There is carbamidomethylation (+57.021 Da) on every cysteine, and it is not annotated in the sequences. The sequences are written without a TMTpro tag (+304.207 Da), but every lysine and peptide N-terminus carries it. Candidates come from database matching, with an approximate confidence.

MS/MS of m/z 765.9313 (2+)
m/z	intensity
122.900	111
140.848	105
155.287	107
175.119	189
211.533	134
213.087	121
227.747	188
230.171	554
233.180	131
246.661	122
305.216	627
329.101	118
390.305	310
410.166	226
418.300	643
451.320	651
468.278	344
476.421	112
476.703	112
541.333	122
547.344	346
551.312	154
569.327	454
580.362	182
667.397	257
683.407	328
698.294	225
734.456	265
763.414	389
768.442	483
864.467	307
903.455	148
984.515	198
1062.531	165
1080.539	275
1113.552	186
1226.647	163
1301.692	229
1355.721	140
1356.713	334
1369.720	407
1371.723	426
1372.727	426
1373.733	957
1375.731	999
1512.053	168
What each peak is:
ion	m/z
y1 +K	451.320
y2 +E	580.362
y3 +S	667.397
y4 +T	768.442
y6 +SE	984.515
y7 +E	1113.552
b1 +I	418.300
b2 +E	547.344
b4 +SE	763.414
b5 +T	864.467
b7 +SE	1080.539
b7-18	1062.531
a1	390.305
whole tag	305.216
Possible peptides:
1. IESETSEK	firm, 99%
PTMs: only the fixed ones; Molecular formula: C53[13C]14H113N11[15N]4O24; Calculated monoisotopic mass: 1529.8434 Da; Cleavages seen: 6 of 7; Protein match: Protein AF-9 (MLLT3, P42568); Location: 340-347; Organism: Homo sapiens; Residues whose order the peaks leave open: S3-E4

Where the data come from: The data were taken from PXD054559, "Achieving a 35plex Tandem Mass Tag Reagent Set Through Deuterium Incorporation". The sample under study is from Homo sapiens. Recorded for this sample: material: cells. Digestion was done with trypsin. MS2 fragmentation method: HCD.